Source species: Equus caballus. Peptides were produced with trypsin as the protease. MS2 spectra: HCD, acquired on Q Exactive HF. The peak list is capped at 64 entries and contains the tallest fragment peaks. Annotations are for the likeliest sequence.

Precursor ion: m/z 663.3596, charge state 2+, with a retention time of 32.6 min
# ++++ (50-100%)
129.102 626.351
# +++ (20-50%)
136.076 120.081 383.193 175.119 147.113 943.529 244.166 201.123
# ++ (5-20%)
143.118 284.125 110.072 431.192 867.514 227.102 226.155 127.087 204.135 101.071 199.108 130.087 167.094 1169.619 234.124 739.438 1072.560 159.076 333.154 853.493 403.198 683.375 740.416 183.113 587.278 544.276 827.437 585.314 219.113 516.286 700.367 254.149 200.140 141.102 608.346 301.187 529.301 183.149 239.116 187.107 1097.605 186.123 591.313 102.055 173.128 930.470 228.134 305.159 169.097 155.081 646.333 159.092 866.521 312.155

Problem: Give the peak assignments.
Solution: y1 147.113, y2 244.166, y5 529.301, y6 626.351, y7 739.438, y9 943.529, y10 1072.560, y11 1169.619, y11^2+ 585.314, b2 254.149, b3 383.193, b5 587.278, b6 700.367, y1-NH3 130.087, y6-H2O 608.346, a1 129.102, a2 226.155, int(TP) 199.108, int(PE) 227.102, int(PEG) 284.125, int(PEGF) 431.192, int(PEGFI) 544.276, E immonium 102.055, F immonium 120.081

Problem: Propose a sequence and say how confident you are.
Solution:
- [+57.0215]-VPEGFIPPSTPK (prob. 90%)

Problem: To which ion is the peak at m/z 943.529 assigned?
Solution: The peak at m/z 943.529 comes from y9, that is, the last 9 residues (GFIPPSTPK), charge 1+.

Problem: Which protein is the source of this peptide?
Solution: Beta-galactosidase (GLB1, A0A3Q2ID54), residues 372 to 383.